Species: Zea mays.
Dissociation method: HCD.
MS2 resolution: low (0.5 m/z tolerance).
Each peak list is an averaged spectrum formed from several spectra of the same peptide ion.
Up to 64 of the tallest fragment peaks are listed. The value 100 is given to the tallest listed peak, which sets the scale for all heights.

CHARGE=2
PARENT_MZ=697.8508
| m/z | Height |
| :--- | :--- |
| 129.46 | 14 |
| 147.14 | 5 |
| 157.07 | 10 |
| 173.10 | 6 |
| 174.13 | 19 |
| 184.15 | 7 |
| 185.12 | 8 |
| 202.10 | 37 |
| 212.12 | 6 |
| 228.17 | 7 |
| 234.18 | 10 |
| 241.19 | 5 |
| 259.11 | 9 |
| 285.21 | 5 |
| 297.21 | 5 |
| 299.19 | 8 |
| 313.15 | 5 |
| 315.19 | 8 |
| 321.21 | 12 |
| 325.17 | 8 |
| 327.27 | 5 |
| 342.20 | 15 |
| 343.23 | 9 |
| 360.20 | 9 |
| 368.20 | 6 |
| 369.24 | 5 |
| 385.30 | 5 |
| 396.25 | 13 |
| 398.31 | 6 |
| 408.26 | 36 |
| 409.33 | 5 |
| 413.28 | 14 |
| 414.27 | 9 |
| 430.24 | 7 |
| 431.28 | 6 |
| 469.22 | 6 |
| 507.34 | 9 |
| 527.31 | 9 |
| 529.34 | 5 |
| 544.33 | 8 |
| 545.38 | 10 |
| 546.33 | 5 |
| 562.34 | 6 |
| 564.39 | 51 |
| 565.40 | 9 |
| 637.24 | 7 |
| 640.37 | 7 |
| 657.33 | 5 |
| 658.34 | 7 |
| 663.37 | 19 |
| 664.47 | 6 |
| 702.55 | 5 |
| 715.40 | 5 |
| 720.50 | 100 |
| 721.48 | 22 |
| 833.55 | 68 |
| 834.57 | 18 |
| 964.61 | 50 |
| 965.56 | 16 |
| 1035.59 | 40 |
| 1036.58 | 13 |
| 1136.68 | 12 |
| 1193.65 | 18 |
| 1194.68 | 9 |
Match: NSGTAMLGVGVSSSK (99%)
Theoretical neutral mass: 1393.6871 Da
Cleavages seen: 13 of 14
Matched peaks:
mz,ion
147.14,y1
174.13,a2
184.15,b2-18
185.12,b2-17
202.10,b2
234.18,y2
241.19,b3-18
259.11,b3
321.21,y3
342.20,b4-18
360.20,b4
408.26,y4
409.33,y4 isotope
413.28,b5-18
507.34,y5
544.33,b6-18
545.38,b6-17
562.34,b6
564.39,y6
565.40,y6 isotope
657.33,b7-18
658.34,b7-17
663.37,y7
664.47,y7 isotope
702.55,y8-18
715.40,b8-17
720.50,y8
721.48,y8 isotope
833.55,y9
834.57,y9 isotope
964.61,y10
965.56,y10 isotope
1035.59,y11
1036.58,y11 isotope
1136.68,y12
1193.65,y13
1194.68,y13 isotope